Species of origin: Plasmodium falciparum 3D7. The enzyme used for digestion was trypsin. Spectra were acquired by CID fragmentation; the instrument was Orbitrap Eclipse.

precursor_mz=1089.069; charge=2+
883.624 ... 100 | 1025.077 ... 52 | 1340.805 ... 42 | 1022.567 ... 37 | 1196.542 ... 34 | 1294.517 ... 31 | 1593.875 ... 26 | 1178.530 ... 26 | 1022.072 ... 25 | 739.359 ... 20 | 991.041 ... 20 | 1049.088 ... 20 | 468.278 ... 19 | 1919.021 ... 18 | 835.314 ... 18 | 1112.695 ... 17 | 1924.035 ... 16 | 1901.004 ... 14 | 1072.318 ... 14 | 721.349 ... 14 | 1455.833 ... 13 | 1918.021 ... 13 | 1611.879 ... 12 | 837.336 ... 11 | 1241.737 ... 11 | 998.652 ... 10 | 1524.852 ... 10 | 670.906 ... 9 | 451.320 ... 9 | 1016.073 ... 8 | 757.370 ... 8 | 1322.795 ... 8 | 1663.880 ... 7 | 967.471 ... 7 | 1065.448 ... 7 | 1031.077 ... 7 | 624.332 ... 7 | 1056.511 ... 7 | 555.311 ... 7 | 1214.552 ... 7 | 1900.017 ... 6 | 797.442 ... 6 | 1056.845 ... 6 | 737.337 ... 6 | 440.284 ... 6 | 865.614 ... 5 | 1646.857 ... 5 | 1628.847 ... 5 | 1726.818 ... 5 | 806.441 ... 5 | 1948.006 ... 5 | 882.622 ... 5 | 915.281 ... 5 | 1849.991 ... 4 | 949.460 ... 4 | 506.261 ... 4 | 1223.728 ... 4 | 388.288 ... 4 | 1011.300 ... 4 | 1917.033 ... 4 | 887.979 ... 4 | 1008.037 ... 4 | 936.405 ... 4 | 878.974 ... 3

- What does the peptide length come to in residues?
  Peptide length = 10 residues.

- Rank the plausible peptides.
  (tmtpro)-YSS(ph)DVENDK(tmtpro)K(tmtpro)
Reliability: firm
Could also be: none

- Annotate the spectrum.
  883.62 (y2); 1340.81 (y6); 1196.54 (b8-98); 1294.52 (b8); 739.36 (b4-98); 468.28 (b1); 1112.70 (y4); 1455.83 (y7); 1611.88 (y9-98); 837.34 (b4); 1241.74 (y5); 998.65 (y3); 1524.85 (y8-98); 670.91 (y6(2+)); 451.32 (y1); 1322.80 (y6-18); 967.47 (b6-98); 1065.45 (b6); 624.33 (b3-98); 555.31 (b2); 440.28 (a1); 865.61 (y2-18); 1628.85 (b9-98); 1726.82 (b9); 806.44 (y9-98(2+)); 1223.73 (y5-18); 936.41 (b5)

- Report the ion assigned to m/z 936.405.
  The ion at m/z 936.405 is b5, corresponding to the first 5 residues (YSSDV), charge 1+.

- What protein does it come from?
  FHA domain-containing protein, putative (PF3D7_1307800, Q8IEN7), residues 295 to 304.